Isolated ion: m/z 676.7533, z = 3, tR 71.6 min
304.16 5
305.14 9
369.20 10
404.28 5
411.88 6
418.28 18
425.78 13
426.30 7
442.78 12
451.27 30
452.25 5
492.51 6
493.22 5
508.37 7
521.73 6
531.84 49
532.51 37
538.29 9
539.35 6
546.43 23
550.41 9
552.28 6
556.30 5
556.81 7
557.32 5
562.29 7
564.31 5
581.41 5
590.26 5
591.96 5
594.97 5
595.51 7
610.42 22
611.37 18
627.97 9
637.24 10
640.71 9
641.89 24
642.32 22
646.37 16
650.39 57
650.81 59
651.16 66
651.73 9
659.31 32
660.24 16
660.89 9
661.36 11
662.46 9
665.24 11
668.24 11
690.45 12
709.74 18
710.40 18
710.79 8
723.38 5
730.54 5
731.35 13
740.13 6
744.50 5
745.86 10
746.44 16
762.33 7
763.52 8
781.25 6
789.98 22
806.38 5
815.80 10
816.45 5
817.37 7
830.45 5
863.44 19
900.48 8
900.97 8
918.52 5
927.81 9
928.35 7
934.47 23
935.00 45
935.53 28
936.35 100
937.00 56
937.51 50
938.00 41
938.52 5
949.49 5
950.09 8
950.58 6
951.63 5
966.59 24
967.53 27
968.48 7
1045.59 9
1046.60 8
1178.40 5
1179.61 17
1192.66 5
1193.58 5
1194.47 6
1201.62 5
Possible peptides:
#1 (+304.21)-K(+304.21)LPDGSLVPLPQR | confident, 99%
PTMs: a TMTpro tag on the N-terminus and a TMTpro tag on K1
Molecular formula: C80[13C]14H160N20[15N]4O24
Monoisotopic mass: 2027.2388 Da
Matched intensity: 13%
Bond coverage: 8 of 12
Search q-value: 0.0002
Organism: Streptomyces formicae
Observed mass: 2027.238 Da
Stretches of unproven order: P3-D4, G5-S6, P9-P11
Ion assignments:
369.20: b1++
411.88: y7++
425.78: b2++
531.84: b4++
610.42: y5
646.37: y12++
660.89: b7++
710.40: b8++
863.44: b11++
927.81: b12++
966.59: y9

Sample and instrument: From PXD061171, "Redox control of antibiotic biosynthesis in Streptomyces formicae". The sample originates from Streptomyces formicae. The sample: material: whole-cell biomass; medium: SFM agar; time: 5 days growth. Enzymatic digestion was performed using trypsin. Setup: Orbitrap Eclipse, CID. Fragment tolerance: 0.5 m/z.